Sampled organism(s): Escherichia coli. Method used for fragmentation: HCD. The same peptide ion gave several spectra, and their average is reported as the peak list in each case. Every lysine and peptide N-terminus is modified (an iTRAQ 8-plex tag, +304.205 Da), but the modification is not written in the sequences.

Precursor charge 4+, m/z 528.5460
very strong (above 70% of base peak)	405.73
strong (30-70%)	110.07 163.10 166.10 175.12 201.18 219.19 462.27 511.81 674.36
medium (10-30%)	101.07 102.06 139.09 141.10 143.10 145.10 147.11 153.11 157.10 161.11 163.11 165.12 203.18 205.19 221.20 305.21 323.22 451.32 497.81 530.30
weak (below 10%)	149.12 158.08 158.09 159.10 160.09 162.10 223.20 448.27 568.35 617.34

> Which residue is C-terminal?
R, that is, arginine.

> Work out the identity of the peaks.
y1 at 175.12, y4 at 530.30, y5 at 617.34, y6 at 674.36, b4^2 at 405.73, b5^2 at 462.27, b6^2 at 511.81, b7^2 at 568.35, y1-NH3 at 158.09, immonium Q at 101.07, immonium H at 110.07, cleaved tag at 305.21

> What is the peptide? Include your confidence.
RHPDLVISSQGSNQLR, firm, 99%

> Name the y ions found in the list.
y1, y4, y5 and y6.

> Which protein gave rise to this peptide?
Protein translocase subunit SecD (secD, P0AG90), residues 196 to 211.

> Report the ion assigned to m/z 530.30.
Identity of m/z 530.30: y4 - the last 4 residues (NQLR), charge 1+.